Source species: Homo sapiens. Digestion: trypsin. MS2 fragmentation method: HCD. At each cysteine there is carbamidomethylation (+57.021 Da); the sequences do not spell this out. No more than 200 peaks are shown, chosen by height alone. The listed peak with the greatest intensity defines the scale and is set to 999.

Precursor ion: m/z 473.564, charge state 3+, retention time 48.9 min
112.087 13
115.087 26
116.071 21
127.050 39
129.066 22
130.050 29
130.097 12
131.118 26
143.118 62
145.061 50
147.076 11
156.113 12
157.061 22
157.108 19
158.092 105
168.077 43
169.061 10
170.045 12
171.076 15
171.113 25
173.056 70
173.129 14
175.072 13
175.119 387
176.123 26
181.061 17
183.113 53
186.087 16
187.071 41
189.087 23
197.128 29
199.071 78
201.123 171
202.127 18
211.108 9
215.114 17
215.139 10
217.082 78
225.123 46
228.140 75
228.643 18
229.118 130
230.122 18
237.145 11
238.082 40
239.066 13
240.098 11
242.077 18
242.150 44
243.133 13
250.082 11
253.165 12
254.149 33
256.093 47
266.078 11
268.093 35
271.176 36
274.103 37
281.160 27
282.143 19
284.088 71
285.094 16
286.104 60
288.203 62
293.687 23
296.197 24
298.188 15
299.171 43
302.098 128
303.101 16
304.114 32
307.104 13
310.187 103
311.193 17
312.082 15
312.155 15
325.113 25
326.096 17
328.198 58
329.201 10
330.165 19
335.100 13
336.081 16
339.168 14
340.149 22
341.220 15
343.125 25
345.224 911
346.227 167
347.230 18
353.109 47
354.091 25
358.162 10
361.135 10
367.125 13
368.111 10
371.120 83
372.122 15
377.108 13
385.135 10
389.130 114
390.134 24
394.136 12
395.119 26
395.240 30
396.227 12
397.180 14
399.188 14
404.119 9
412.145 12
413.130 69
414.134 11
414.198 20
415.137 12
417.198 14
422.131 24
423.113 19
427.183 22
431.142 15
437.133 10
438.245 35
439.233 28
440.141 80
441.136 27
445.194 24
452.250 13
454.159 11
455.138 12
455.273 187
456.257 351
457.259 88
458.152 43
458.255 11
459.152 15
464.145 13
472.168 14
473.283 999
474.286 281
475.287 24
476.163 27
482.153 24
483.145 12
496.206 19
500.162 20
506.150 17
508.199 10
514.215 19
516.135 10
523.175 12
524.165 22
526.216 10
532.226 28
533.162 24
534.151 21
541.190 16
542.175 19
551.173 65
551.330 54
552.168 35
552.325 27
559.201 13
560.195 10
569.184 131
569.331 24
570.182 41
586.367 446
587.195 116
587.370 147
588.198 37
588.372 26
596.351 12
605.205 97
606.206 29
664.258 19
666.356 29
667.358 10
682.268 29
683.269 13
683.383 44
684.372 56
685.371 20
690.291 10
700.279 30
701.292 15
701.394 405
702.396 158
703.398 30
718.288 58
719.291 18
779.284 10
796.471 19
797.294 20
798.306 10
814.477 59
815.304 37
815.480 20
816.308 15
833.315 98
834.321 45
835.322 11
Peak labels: 345.224 -> y3 | 586.367 -> y5 | 701.394 -> y6 | 175.119 -> y1 | 456.257 -> y4-NH3 | 455.273 -> y4-H2O | 201.123 -> LD-CO internal | 346.227 -> y3 isotope | 702.396 -> y6 isotope | 587.370 -> y5 isotope | 229.118 -> LD internal | 302.098 -> b3 | 587.195 -> b6-H2O | 389.130 -> b4 | 158.092 -> y1-NH3 | 833.315 -> b8 | 605.205 -> b6 | 457.259 -> y4-NH3 isotope | 371.120 -> b4-H2O | 199.071 -> ES-H2O internal | 217.082 -> ES internal | 284.088 -> b3-H2O | 173.056 -> b2 | 288.203 -> y2 | 143.118 -> GI-CO internal | 286.104 -> ESS-H2O internal | 814.477 -> y7 | 328.198 -> y3-NH3 | 718.288 -> b7 | 684.372 -> y6-NH3 | 145.061 -> a2 | 225.123 -> EL-H2O internal | 834.321 -> b8 isotope | 683.383 -> y6-H2O | 242.150 -> LQ internal | 458.152 -> b5-H2O | 299.171 -> LQG internal | 187.071 -> GE internal | 274.103 -> a3 | 588.198 -> b6-H2O isotope | 815.304 -> b8-H2O | 271.176 -> y2-NH3 | 304.114 -> ESS internal | 703.398 -> y6 2nd isotope | 700.279 -> b7-H2O | 606.206 -> b6 isotope | 476.163 -> b5 | 176.123 -> y1 isotope | 588.372 -> y5 2nd isotope | 171.113 -> GI internal | 390.134 -> b4 isotope | 445.194 -> SELD internal | 189.087 -> ES-CO internal | 293.687 -> y5^2+ | 157.061 -> SS-H2O internal | 340.149 -> ELD-H2O internal | 815.480 -> y7 isotope | 685.371 -> y6-NH3 isotope | 414.198 -> DLQG internal | 796.471 -> y7-H2O | 330.165 -> SEL internal | 157.108 -> y1-H2O | 347.230 -> y3 2nd isotope | 719.291 -> b7 isotope | 230.122 -> LD internal isotope | 202.127 -> LD-CO internal isotope | 285.094 -> b3-H2O isotope | 303.101 -> b3 isotope | 186.087 -> QG internal | 372.122 -> b4-H2O isotope | 459.152 -> b5-H2O isotope | 816.308 -> b8-H2O isotope | 312.155 -> SEL-H2O internal | 417.198 -> SSEL internal | 243.133 -> EL internal | 112.087 -> immonium R-NH3 | 175.072 -> SS internal | 835.322 -> b8 2nd isotope | 147.076 -> SS-CO internal | 237.145 -> y4^2+ | 358.162 -> ELD internal | 215.139 -> EL-CO internal | 361.135 -> a4 | 690.291 -> a7 | 329.201 -> y3-NH3 isotope | 169.061 -> GE-H2O internal
Best candidate: N[Deamidated]GESSELDLQGIR
Confidence: secure
Formula: C57H95N17O25
Matched intensity: 62%
Backbone bonds with an ion: 11 of 12
Species: Homo sapiens
Observed mass: 1417.670 Da